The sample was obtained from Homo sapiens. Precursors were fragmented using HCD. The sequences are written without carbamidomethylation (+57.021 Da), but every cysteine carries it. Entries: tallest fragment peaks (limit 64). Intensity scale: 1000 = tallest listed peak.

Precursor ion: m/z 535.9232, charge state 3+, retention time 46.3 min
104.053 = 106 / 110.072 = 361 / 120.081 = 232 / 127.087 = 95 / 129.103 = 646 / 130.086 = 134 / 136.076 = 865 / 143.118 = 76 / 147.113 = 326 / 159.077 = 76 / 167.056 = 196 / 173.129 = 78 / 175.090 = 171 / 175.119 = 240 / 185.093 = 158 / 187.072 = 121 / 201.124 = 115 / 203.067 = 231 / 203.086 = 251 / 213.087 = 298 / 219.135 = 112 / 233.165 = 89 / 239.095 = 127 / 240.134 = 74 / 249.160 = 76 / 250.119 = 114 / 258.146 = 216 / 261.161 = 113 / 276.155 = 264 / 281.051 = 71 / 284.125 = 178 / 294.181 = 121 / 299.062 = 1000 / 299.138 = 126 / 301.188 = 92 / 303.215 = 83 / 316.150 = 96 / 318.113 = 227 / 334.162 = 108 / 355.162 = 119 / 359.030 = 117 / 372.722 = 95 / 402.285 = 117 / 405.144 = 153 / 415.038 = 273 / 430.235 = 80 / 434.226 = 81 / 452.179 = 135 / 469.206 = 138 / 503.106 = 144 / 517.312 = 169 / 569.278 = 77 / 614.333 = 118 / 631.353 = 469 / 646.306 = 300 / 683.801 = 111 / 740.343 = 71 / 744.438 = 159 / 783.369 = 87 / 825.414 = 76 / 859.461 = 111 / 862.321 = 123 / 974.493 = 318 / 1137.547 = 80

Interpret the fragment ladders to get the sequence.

The precursor is at m/z 535.9232, its charge is 3+, and its neutral mass is 1604.748 Da.

y ions: C-terminus first, starting mass water plus a proton (19.018):
y1 175.119: +156.101 = R
y2 303.215: +128.096 = K
y3 402.285: +99.070 = V
y4 517.312: +115.027 = D
y5 631.353: +114.041 = N
y6 744.438: +113.085 = L/I
y7 859.461: +115.023 = D
y8 974.493: +115.032 = a gap consistent with D
y9 1137.547: +163.054 = Y
Last y -> MH+ (whole peptide): 468.21 = residues not identified by this step

b fragments, read from the N-terminus, starting with one proton (1.007):
b2 213.087: +212.080 = a gap that could be D + P
b3 284.125: +71.038 = A
b4 355.162: +71.037 = A
b5 469.206: +114.044 = N
b(n) 862.321: +393.115 = residues not identified by this step

Reading, N- to C-terminus: <212.080>AANY<115.032>DLNDVKR (unresolved stretches are given as masses). Each L may be isoleucine.

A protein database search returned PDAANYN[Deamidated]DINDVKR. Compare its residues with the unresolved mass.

The gap of 212.080 is PD, calculated 212.080.
The gap of 115.032 is N[Deamidated], calculated 115.027.
Calculated mass 1604.743 Da; observed 1604.748 Da.

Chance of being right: 99%
Assigned peaks: {"136.076": "imm Y", "175.119": "y1", "185.093": "a2", "213.087": "b2", "284.125": "b3", "303.215": "y2", "355.162": "b4", "372.722": "y6^2", "402.285": "y3", "430.235": "y7^2", "452.179": "b5-NH3", "469.206": "b5", "517.312": "y4", "569.278": "y9^2", "614.333": "y5-NH3", "631.353": "y5", "744.438": "y6", "859.461": "y7", "862.321": "b8", "974.493": "y8", "1137.547": "y9"}